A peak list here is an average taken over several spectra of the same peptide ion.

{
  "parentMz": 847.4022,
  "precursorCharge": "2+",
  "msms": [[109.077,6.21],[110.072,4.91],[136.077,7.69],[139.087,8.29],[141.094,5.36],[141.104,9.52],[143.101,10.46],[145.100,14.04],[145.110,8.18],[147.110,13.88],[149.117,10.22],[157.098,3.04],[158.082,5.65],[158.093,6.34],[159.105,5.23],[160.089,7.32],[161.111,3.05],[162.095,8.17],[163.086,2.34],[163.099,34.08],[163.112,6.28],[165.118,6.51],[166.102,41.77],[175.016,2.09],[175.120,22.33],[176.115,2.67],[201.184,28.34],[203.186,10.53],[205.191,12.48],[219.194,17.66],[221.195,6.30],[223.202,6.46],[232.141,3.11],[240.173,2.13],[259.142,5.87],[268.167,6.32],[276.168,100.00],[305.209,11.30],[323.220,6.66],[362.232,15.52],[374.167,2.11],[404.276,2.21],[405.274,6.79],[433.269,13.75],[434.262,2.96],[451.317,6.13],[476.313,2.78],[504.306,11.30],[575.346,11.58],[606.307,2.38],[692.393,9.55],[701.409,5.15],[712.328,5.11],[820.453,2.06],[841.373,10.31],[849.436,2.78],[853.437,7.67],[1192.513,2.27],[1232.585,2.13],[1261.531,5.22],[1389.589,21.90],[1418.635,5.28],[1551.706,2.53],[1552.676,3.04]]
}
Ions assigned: y2 = 276.168; y1 = 175.120; b1 = 362.232; b2 = 433.269; b4 = 575.346; cleaved tag = 305.209; b3 = 504.306; y7 = 841.373; immonium Y = 136.077; b6 = 853.437; a2 = 405.274; y1-17 = 158.093; y2-17 = 259.142; b11 = 1418.635; y11 = 1261.531; y6 = 712.328; a3 = 476.313; b9 = 1232.585; y3-17 = 374.167
Peptide candidates:
- [+304.2054]-GAAAYDESYADTR 0.99
Modified residues: an iTRAQ 8-plex tag on the N-terminus | Elemental formula: C65[13C]7H108N19[15N]O27 | Theoretical neutral mass: 1692.7898 Da | From protein: Glycosyl hydrolase DigH (digH, P64426) | Species: Escherichia coli | Order not fixed by the main ion series: Y5-D6, S8-Y9, A10-D11

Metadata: The specimen is from Escherichia coli. The technique used to fragment the peptides was HCD.